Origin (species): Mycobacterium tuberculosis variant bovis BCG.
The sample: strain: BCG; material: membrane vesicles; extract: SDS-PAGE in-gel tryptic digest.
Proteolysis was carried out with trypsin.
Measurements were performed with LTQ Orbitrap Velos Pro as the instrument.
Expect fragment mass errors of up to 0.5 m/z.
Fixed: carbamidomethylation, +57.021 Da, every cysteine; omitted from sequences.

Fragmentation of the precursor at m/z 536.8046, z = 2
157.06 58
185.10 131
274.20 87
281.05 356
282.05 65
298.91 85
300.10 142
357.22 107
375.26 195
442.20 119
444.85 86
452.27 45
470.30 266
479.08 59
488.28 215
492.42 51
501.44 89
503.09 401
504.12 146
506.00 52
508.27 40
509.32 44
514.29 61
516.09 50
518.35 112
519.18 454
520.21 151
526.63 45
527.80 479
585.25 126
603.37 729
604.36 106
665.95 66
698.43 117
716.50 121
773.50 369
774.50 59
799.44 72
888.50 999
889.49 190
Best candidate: ALDGLDLTVR (0.99)
Elemental formula: C46H81N13O16
Intensity explained: 67%
Backbone bonds with an ion: 8 of 9
Source protein: Multidrug efflux system ATP-binding protein Rv1218c (Rv1218c, O86311)
Protein positions: 24-33
Protein's organism: Mycobacterium tuberculosis
Observed mass: 1071.595 Da
Stretches of unproven order: V9-R10
Identified fragments: b2 at 185.10, y2 at 274.20, b3 at 300.10, b4 at 357.22, y3 at 375.26, y8^2 at 444.85, b5-H2O at 452.27, b5 at 470.30, y4 at 488.28, y9-H2O^2 at 492.42, y9^2 at 501.44, prec-H2O^2 at 527.80, b6 at 585.25, y5 at 603.37, y5 13C at 604.36, b7 at 698.43, y6 at 716.50, y7 at 773.50, y7 13C at 774.50, b8 at 799.44, y8 at 888.50, y8 13C at 889.49